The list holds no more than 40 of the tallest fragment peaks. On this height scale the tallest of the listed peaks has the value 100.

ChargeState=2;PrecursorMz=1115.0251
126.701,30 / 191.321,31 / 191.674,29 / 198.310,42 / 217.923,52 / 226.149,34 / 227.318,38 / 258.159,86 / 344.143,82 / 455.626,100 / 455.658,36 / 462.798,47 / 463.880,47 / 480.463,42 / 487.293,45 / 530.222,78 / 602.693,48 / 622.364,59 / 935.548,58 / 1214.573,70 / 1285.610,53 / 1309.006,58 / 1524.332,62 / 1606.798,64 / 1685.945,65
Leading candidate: WVDEVISDAPYAITEDFMK
Confidence: possible
Alternative assignments: none found
Precursor neutral mass: 2228.036 Da
Explained peaks: 258.159: a2+ | 344.143: internal VDE | 530.222: b4+ | 1214.573: y10+ | 1285.610: y11+

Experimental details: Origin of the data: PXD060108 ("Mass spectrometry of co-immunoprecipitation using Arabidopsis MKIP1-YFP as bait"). The biological material was derived from Arabidopsis thaliana. Conditions of this sample: strain: Col-0; extract: anti-YFP co-immunoprecipitate. Digestion protease: trypsin. The data come from Q Exactive. Where isotope peaks gave a fragment's charge, it was converted to its singly charged m/z.